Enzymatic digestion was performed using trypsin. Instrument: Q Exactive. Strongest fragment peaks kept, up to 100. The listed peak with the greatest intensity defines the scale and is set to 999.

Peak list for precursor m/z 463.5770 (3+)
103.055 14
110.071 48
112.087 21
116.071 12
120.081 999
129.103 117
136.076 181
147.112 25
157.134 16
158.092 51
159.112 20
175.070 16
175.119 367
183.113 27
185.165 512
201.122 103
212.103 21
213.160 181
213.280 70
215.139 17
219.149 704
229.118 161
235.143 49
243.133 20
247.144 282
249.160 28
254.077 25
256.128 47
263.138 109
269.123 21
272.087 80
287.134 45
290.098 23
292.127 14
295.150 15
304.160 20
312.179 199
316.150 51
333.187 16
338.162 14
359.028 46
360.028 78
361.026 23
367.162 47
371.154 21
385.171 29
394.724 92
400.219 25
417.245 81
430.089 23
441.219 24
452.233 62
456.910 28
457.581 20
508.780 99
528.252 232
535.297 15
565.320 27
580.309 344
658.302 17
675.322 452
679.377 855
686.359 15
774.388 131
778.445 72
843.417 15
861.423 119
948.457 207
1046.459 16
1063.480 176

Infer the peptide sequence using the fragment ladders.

Precursor m/z 463.5770 at 3+ works out to 1387.709 Da neutral mass.

y ions, from the C-terminus, starting at water plus a proton (19.018):
y1 175.119: +156.101 = R
y2 312.179: +137.060 = H
y3 441.219: +129.040 = E
y4 528.252: +87.033 = S
y5 675.322: +147.070 = F
y6 774.388: +99.066 = V
y7 861.423: +87.035 = S
y8 948.457: +87.034 = S
y9 1063.480: +115.023 = D
From the end of the y ladder to the whole peptide (MH+): 325.24 = residues left unassigned

These singly charged ions give only part of the sequence: <gap 325.24>DSSVFSEHR.

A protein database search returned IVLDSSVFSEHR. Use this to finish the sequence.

IVL accounts for the 325.24 gap (calc. 325.237).
The peptide's calculated mass is 1387.710 Da.

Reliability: 0.99
Peak labels: imm. H = 110.07 | imm. R-NH3 = 112.09 | imm. F = 120.08 | y1-NH3 = 158.09 | internal-SS = 175.07 | y1 = 175.12 | a2 = 185.17 | internal-LD-CO = 201.12 | b2 = 213.16 | internal-LD = 229.12 | internal-DSS-H2O = 272.09 | internal-DSS = 290.10 | y2-NH3 = 295.15 | y2 = 312.18 | internal-LDS = 316.15 | y5++ = 338.16 | y3 = 441.22 | y4 = 528.25 | y5 = 675.32 | y6 = 774.39 | y7-H2O = 843.42 | y7 = 861.42 | y8 = 948.46 | y9-NH3 = 1046.46 | y9 = 1063.48
Apparently also in the isolation window: FVVYIER, charge 2, m/z 463.26; its peaks: b2 = 247.14 | y2 = 304.16 | y3 = 417.25 | y4 = 580.31 | y5 = 679.38 | y6 = 778.45